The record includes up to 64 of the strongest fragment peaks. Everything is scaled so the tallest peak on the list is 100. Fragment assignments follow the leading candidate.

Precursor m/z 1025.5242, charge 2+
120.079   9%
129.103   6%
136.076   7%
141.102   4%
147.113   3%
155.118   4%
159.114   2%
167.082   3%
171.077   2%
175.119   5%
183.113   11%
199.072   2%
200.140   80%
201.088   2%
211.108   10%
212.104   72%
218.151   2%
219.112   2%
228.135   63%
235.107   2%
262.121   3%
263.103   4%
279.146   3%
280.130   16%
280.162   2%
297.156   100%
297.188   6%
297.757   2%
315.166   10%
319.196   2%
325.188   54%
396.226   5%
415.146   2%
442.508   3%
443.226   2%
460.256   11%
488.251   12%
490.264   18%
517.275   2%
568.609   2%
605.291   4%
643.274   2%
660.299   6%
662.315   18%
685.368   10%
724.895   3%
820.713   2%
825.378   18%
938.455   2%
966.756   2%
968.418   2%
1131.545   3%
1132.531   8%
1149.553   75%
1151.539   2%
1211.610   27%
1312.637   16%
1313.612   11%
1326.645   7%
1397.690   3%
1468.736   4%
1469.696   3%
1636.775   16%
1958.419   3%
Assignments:
129.103,y1-H2O+
136.076,imm. Y
147.113,y1+
200.140,a2+
211.108,b2-NH3+
212.104,PN internal
218.151,y2+
228.135,b2+
297.156,b3-H2O+
315.166,b3+
319.196,y3+
325.188,PNI internal
396.226,b4-H2O+
488.251,PNIY internal
490.264,y5+
605.291,y6+
660.299,PNLYGD internal
662.315,y7+
825.378,y8+
938.455,y9+
1131.545,y11-H2O+
1132.531,y11-NH3+
1149.553,y11+
1312.637,y12+
1636.775,y15+
Ranking:
1) NISVPNIYPNLYGDGNTAK: 99%
Formula: C91H140N24O30
Explained intensity: 76%
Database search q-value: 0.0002
From protein: UDP-N-acetylglucosamine 2-epimerase (Non-hydrolyzing) (FUT82_08550, A0A0B7GTV6)

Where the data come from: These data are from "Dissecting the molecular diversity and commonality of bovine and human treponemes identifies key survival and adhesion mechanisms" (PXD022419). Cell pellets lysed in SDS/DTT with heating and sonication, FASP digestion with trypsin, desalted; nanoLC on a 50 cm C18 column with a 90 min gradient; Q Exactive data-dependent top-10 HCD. The sample: material: cell pellet. The proteins were cleaved with trypsin. Mass spectrometer used: Q Exactive.